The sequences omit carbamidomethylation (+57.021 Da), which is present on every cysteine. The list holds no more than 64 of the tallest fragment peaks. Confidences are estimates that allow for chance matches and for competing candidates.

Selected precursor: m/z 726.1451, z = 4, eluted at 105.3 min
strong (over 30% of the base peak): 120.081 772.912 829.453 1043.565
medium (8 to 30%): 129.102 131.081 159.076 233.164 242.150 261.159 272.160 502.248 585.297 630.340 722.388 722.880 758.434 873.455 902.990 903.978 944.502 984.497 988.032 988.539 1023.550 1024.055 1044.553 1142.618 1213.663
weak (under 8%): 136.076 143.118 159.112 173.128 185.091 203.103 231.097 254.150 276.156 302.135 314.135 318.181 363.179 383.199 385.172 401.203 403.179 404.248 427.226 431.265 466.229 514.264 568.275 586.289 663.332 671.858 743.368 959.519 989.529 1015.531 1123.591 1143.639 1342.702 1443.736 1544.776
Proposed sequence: SALQNAASIAGLFLTTEAVVADKPEKEK
Probability correct: 0.99
Molecular formula: C128H213N33O43 | Theoretical neutral mass: 2900.5495 Da | Precursor error: +0.6 ppm | Backbone bonds with an ion: 21 of 27 | Precursor neutral mass: 2900.551 Da
Fragment annotation:
* 276.16 = y2
* 404.25 = y3
* 630.34 = y5
* 758.43 = y6
* 873.46 = y7
* 944.50 = y8
* 1043.57 = y9
* 1213.66 = y11
* 1342.70 = y12
* 671.86 = y12^2
* 722.39 = y13^2
* 772.91 = y14^2
* 829.45 = y15^2
* 902.99 = y16^2
* 959.52 = y17^2
* 988.03 = y18^2
* 1023.55 = y19^2
* 159.08 = b2
* 272.16 = b3
* 514.26 = b5
* 585.30 = b6
* 743.37 = b8
* 984.50 = b11
* 129.10 = y1-18
* 254.15 = b3-18
* 383.20 = b4-17
* 568.28 = b6-17
* 131.08 = a2
* 185.09 = internal TT-18
* 203.10 = internal TT
* 231.10 = internal TE
* 233.16 = internal LF-28
* 242.15 = internal LQ
* 261.16 = internal LF
* 302.14 = internal TEA
* 318.18 = internal GLF
* 401.20 = internal TEAV
* 403.18 = internal TTEA
* 427.23 = internal ALQN
* 431.27 = internal GLFL
* 120.08 = immonium F
* 988.54 = y18^2 isotope
* 1024.06 = y19^2 isotope

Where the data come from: The sample: organism: Mycobacterium smegmatis; material: cell lysate immunoprecipitate; treatment: anti-FLAG pull-down; time: 12 h growth. The proteins were cleaved with trypsin. Setup: orbitrap, HCD.